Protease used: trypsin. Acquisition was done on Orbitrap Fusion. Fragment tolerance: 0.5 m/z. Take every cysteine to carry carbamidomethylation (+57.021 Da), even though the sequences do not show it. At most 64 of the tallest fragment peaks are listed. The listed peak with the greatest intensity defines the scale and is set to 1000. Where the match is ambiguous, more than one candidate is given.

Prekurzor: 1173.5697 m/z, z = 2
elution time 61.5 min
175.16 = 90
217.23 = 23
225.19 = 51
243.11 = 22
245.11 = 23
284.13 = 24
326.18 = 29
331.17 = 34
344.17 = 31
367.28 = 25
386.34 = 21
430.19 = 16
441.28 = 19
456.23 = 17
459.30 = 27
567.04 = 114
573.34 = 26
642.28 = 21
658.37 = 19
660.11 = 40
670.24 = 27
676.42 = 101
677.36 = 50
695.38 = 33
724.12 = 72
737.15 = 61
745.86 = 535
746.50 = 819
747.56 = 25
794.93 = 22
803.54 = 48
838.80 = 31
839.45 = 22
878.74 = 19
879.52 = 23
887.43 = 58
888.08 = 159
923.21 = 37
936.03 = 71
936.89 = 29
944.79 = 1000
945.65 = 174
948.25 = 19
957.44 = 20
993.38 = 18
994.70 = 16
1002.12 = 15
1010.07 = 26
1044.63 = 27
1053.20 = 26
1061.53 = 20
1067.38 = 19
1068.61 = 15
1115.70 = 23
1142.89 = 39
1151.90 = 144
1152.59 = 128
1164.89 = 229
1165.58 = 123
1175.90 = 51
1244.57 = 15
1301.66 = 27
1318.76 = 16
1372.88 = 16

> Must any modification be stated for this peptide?
Yes, it is modified: acetylation on the N-terminus.

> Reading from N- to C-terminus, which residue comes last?
Arginine, written R.

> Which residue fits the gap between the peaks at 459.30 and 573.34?
The distance between the peaks is 114.04, which fits the residue mass of asparagine (N), 114.04.

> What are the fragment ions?
y1 175.16
y6 676.42
y10 1061.53
y11²⁺ 567.04
y13²⁺ 660.11
y14²⁺ 695.38
y15²⁺ 745.86
y16²⁺ 803.54
y18²⁺ 887.43
y19²⁺ 944.79
b2 243.11
b4 459.30
b5 573.34
b6 670.24
b9 957.44
y2-NH3 245.11
y10-NH3 1044.63
y11-NH3 1115.70
y13-NH3 1301.66
b2-H2O 225.19
b3-H2O 326.18
b7-NH3 724.12
b8-NH3 839.45
a6 642.28
precursor-H2O²⁺ 1164.89
y6 M+1 677.36

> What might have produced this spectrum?
[+42.0106]-TVTDNPADTAGEATAGRPAFVSR [near certain, 99%]

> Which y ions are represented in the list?
y1, y6, y10, y11, y13, y14, y15, y16, y18 and y19.

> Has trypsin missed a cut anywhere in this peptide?
No.

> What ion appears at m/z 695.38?
At m/z 695.38 the ion is y14²⁺, which denotes the last 14 residues (AGEATAGRPAFVSR), charge 2+.